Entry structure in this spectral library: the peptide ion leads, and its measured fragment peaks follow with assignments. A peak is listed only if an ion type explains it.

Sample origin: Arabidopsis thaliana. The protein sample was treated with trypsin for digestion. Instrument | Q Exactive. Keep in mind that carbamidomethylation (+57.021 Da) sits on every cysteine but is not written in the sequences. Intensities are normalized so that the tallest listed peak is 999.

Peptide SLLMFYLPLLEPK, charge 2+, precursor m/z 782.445
1. 1250.679   34 <y_10>
2. 1119.641   130 <y_9>
3. 972.574   132 <y_8>
4. 809.518   127 <y_7>
5. 696.430   582 <y_6>
6. 486.293   91 <y_4>
7. 453.272   478 <internal PLLE>
8. 442.182   102 <internal MFY>
9. 373.210   59 <y_3>
10. 355.198   257 <y_3-H2O>
11. 324.228   278 <internal LPL>
12. 314.208   559 <b_3>
13. 311.140   71 <internal FY>
14. 296.198   39 <b_3-H2O>
15. 283.144   107 <internal FY-CO>
16. 279.116   115 <internal MF>
17. 277.156   36 <internal YL>
18. 251.121   128 <internal MF-CO>
19. 245.132   120 <internal LM>
20. 244.166   387 <y_2>
21. 243.133   42 <internal LE>
22. 227.176   35 <internal LL>
23. 226.155   17 <y_2-H2O>
24. 217.137   152 <internal LM-CO>
25. 215.141   36 <internal LE-CO>
26. 211.144   412 <internal LP>
27. 201.124   999 <b_2>
28. 199.180   18 <internal LL-CO>
29. 183.150   222 <internal LP-CO>
30. 173.129   798 <a_2>
31. 147.113   91 <y_1>
32. 136.076   261 <immonium Y>
33. 130.086   33 <y_1-NH3>
34. 129.102   108 <y_1-H2O>
35. 120.081   344 <immonium F>
Probability correct: 0.99

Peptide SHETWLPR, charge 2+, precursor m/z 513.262
1. 801.429   357 <y_6>
2. 783.420   37 <y_6-H2O>
3. 672.383   233 <y_5>
4. 571.338   16 <y_4>
5. 504.250   71 <precursor-H2O^2>
6. 354.143   62 <b_3>
7. 272.172   154 <y_2>
8. 255.146   161 <y_2-NH3>
9. 225.099   549 <b_2>
10. 197.104   173 <a_2>
11. 175.119   262 <y_1>
12. 159.092   20 <immonium W>
13. 158.093   63 <y_1-NH3>
14. 112.087   17 <immonium R-NH3>
15. 110.072   802 <immonium H>
16. 102.056   65 <immonium E>
17. 86.097   999 <immonium L/I>
18. 84.045   169 <immonium E-H2O>
19. 74.061   261 <immonium T>
Probability correct: 0.99